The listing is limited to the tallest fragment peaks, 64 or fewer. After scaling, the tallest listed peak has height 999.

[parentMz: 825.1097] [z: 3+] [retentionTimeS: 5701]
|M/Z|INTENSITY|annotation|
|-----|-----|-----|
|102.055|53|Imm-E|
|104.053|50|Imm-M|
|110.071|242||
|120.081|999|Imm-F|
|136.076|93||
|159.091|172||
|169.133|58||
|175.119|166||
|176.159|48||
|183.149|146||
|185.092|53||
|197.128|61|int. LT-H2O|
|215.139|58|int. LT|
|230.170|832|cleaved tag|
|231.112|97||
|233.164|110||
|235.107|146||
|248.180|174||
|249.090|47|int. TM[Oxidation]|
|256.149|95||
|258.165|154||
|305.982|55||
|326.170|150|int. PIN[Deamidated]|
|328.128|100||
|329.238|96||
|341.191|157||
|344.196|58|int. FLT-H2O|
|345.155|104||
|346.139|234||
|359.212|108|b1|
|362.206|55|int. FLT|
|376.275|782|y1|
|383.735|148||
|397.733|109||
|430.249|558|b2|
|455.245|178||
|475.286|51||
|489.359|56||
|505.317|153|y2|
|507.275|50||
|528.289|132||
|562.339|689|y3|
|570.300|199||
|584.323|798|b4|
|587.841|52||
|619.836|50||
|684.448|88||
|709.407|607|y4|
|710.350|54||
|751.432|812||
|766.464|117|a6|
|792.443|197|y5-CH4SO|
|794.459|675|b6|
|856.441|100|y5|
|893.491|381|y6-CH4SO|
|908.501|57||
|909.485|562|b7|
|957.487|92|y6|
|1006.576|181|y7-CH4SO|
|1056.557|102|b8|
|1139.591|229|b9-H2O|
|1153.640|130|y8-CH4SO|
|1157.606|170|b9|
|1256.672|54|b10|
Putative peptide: [TMT6plex]-EAPGPIN[Deamidated]FTVFLTM[Oxidation]FGEK[TMT6plex], confident
Modifications: a TMT 6/10/11-plex tag on the N-terminus, deamidation on N7, oxidation on M14 and a TMT 6/10/11-plex tag on K18
Molecular formula: C110[13C]8H179N21[15N]2O32S
Intensity explained: 67%
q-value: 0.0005
Measured neutral mass: 2472.307 Da
Stretches of unproven order: P3-G4, P5-I6, F11-L12

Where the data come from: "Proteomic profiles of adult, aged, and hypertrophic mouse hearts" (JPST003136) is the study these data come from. The sample originates from Mus musculus. The sample: strain: C57BL/6J; material: heart left ventricle. Proteolysis was carried out with trypsin. MS instrument: Q Exactive | fragmentation: HCD.